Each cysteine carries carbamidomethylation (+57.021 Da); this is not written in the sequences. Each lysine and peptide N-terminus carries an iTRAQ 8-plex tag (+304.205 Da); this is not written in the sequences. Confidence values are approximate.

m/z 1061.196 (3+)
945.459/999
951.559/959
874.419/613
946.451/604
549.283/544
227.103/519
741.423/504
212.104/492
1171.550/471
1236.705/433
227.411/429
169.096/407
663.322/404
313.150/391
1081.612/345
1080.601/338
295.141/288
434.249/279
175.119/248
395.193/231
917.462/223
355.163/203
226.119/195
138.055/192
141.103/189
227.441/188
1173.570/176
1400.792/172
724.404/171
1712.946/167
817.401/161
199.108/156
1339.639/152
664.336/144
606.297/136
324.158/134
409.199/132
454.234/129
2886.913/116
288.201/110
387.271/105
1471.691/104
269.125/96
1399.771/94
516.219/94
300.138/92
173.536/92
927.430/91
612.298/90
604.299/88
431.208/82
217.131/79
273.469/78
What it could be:
#1 EDGGPGGAPEPAMPNTYGVEPLPQEVLR - 0.99
Calculated mass: 3180.5704 Da
Bond coverage: 17 of 27
Order not shown by the fragments: P5-G6, P9-E10, P11-A12, M13-T16, G18-V19, P21-L22, P23-E25
What each peak is:
- b8, 945.459
- y8, 951.559
- b7, 874.419
- b2, 549.283
- int. PE, 227.103
- y6, 741.423
- int. PN, 212.104
- b10, 1171.550
- y11, 1236.705
- int. AP, 169.096
- b4, 663.322
- int. PNT, 313.150
- y9 isotope, 1081.612
- y9, 1080.601
- int. PNT-H2O, 295.141
- b1, 434.249
- y1, 175.119
- int. APEP, 395.193
- a8, 917.462
- int. PQE, 355.163
- int. PQ, 226.119
- int. AP-CO, 141.103
- y6-NH3, 724.404
- b6, 817.401
- int. PE-CO, 199.108
- b12, 1339.639
- b3, 606.297
- y2, 288.201
- y3, 387.271
- int. GGPG, 269.125
- y12, 1399.771
- int. PAM, 300.138
- b8-H2O, 927.430

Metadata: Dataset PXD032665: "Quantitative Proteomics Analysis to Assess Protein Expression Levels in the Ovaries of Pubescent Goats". Sample species: Capra hircus. Experimental condition: strain: Anhui white goat; material: ovary; itraq mix: prepubertal and pubertal ovaries. Proteolysis was carried out with trypsin. Instrument = Q Exactive HF.